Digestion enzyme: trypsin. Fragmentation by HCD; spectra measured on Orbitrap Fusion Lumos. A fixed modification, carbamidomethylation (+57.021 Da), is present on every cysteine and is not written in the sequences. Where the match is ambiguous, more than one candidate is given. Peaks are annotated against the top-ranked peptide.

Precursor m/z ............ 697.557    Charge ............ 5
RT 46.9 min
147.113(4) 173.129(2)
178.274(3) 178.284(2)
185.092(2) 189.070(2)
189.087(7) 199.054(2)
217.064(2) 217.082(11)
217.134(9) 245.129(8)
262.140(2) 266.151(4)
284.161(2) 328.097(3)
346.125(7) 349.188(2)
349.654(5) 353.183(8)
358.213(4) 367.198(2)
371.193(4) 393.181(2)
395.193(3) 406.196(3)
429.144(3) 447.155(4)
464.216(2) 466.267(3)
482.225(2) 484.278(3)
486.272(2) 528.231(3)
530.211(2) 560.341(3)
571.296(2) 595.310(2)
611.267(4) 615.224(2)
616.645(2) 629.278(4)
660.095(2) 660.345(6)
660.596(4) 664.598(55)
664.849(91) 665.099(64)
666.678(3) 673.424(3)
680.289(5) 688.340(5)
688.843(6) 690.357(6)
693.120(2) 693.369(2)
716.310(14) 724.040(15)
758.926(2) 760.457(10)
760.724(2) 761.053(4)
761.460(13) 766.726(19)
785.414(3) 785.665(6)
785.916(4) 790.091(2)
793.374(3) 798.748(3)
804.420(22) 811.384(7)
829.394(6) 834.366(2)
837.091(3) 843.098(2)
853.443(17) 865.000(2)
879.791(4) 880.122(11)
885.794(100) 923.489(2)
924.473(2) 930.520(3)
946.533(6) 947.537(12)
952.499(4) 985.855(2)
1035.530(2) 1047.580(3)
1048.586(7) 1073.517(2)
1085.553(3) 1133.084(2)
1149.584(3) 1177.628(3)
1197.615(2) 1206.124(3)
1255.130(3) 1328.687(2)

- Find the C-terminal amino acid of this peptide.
  Lysine [K].

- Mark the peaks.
  y1 = 147.113; a2 = 189.087; b2 = 217.082; y2 = 262.140; int(PSV-H2O) = 266.151; int(PSV) = 284.161; b3 = 346.125; int(IPF) = 358.213; int(PSVS) = 371.193; y3 = 393.181; int(PSVSI) = 484.278; int(PFLQ) = 486.272; b5 = 530.211; b6-H2O = 611.267; b6 = 629.278; y18³⁺ = 666.678; y19³⁺ = 690.357; b7 = 716.310; y20³⁺ = 724.040; y21³⁺ = 766.726; y22³⁺ = 804.420; b8-H2O = 811.384; b8 = 829.394; y7 = 834.366; y23³⁺ = 853.443; y24³⁺ = 885.794; y25³⁺ = 923.489; y26³⁺ = 952.499; b10 = 1073.517; y20²⁺ = 1085.553; y21²⁺ = 1149.584; y22-NH3²⁺ = 1197.615; y22²⁺ = 1206.124

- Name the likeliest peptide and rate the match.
  SEEPSVSIPFLQTALLRSSGSLGHRPSQEMDK (0.99)

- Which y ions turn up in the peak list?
  y1, y2, y3, y7, y18, y19, y20, y21, y22, y23, y24, y25 and y26.

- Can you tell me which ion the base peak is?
  mz=885.794; ion=y24³⁺; description=the last 24 residues (PFLQTALLRSSGSLGHRPSQEMDK), charge 3+

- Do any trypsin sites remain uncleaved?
  missed=1; after R17.

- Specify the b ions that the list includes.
  b2, b3, b5, b6, b7, b8 and b10.